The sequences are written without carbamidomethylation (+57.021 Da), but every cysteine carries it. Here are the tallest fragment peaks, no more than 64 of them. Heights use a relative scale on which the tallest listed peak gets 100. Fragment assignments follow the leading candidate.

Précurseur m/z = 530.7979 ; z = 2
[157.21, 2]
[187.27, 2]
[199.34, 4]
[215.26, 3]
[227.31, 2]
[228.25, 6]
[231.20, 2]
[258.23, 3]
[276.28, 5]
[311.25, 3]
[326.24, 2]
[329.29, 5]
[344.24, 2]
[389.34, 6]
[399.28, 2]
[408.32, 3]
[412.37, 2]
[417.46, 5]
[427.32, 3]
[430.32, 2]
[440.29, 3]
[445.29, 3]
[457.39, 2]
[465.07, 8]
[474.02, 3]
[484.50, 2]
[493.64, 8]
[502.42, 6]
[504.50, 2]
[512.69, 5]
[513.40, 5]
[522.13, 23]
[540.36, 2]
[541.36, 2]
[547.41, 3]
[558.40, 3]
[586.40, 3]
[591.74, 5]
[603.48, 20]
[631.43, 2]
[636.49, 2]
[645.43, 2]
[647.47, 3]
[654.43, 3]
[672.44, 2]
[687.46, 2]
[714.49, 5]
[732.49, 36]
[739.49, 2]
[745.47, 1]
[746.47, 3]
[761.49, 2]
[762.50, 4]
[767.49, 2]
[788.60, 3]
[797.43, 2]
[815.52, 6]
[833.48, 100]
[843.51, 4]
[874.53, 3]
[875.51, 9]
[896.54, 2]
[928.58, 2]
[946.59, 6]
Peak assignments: 833.48 y7, 732.49 y6, 522.13 precursor-H2O++, 603.48 y5, 815.52 y7-H2O, 389.34 y3, 946.59 y8, 228.25 b3, 502.42 y4, 276.28 y2, 329.29 b4, 417.46 y7++, 714.49 y6-H2O, 654.43 b7-H2O, 586.40 y5-NH3, 258.23 y2-H2O, 440.29 b5-H2O, 311.25 b4-H2O, 767.49 b8-H2O, 430.32 a5, 928.58 y8-H2O, 672.44 b7
Rank 1: GGLTETLIEK, probability 99%
Modified residues: none
Elemental formula: C46H81N11O17
Share of listed intensity explained: 67%
Backbone bonds with an ion: 7 of 9
Observed mass: 1059.581 Da
Order taken from the database: E9-K10

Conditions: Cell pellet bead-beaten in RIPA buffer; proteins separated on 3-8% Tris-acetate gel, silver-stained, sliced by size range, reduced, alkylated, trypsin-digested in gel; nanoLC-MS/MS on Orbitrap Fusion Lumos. Conditions of this sample: run type: fraction series; organism: Candidatus Nanohaloarchaeum antarcticus with Halorubrum lacusprofundi (enrichment co-culture); material: cells (whole cell protein extract); extract: SDS-PAGE gel slice, in-gel trypsin digest; fraction: gel slice 95-175 kDa. Proteins were proteolysed with trypsin. Acquisition was done on Orbitrap Fusion Lumos. Low-resolution MS/MS; allow 0.5 m/z on fragment masses.